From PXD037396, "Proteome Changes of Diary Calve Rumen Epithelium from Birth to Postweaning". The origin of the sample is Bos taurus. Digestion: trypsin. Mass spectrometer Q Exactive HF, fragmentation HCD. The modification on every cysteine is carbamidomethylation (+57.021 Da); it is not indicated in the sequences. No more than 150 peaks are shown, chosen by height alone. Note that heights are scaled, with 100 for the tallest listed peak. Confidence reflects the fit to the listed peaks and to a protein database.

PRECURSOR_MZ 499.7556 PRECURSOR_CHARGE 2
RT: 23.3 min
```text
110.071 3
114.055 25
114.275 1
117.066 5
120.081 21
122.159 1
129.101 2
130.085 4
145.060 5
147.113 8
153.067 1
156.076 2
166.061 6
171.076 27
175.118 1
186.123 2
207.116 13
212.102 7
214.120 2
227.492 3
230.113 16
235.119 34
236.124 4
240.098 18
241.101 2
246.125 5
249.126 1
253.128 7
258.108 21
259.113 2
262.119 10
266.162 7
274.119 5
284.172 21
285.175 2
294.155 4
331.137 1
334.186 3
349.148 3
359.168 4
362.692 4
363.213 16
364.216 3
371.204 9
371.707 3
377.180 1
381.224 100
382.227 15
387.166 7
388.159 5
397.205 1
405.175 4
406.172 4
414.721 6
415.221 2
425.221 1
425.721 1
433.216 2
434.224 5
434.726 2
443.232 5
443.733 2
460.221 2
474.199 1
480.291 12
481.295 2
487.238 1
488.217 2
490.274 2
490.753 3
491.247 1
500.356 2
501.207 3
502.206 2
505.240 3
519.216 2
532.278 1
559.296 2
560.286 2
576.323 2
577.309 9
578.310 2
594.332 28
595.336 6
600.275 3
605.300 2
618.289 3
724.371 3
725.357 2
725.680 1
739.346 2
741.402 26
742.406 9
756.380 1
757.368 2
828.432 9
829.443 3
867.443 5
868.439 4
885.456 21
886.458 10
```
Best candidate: (ac)-AGSFNVPHK
Conf.: near certain, 99%
Alternatives: none
PTMs: acetylation on the N-terminus
Formula: C45H67N13O13
Measured neutral mass: 997.497 Da
Stretches of unproven order: none
Peak identities: 147.113 [y(1)] | 284.172 [y(2)] | 381.224 [y(3)] | 480.291 [y(4)] | 594.332 [y(5)] | 741.402 [y(6)] | 371.204 [y(6)(2+)] | 828.432 [y(7)] | 414.721 [y(7)(2+)] | 885.456 [y(8)] | 443.232 [y(8)(2+)] | 114.055 [b(1)] | 171.076 [b(2)] | 258.108 [b(3)] | 405.175 [b(4)] | 519.216 [b(5)] | 618.289 [b(6)] | 129.101 [y(1)-H2O] | 130.085 [y(1)-NH3] | 266.162 [y(2)-H2O] | 363.213 [y(3)-H2O] | 577.309 [y(5)-NH3] | 724.371 [y(6)-NH3] | 362.692 [y(6)-NH3(2+)] | 867.443 [y(8)-H2O] | 434.224 [y(8)-H2O(2+)] | 153.067 [b(2)-H2O] | 240.098 [b(3)-H2O] | 387.166 [b(4)-H2O] | 600.275 [b(6)-H2O] | 230.113 [a(3)] | 377.180 [a(4)] | 490.753 [precursor-H2O(2+)] | 491.247 [precursor-NH3(2+)] | 117.066 [int(GS-CO)] | 145.060 [int(GS)] | 186.123 [int(NV-CO)] | 214.120 [int(NV)] | 235.119 [int(PH)] | 262.119 [int(FN)] | 331.137 [int(SFN-H2O)] | 334.186 [int(VPH)] | 349.148 [int(SFN)] | 406.172 [int(GSFN)] | 110.071 [H immonium] | 120.081 [F immonium] | 236.124 [int(PH) isotope] | 241.101 [b(3)-H2O isotope] | 259.113 [b(3) isotope] | 285.175 [y(2) isotope] | 364.216 [y(3)-H2O isotope] | 371.707 [y(6)(2+) isotope] | 382.227 [y(3) isotope] | 415.221 [y(7)(2+) isotope] | 434.726 [y(8)-H2O(2+) isotope] | 443.733 [y(8)(2+) isotope] | 481.295 [y(4) isotope] | 578.310 [y(5)-NH3 isotope] | 595.336 [y(5) isotope] | 742.406 [y(6) isotope] | 868.439 [y(8)-H2O isotope] | 886.458 [y(8) isotope]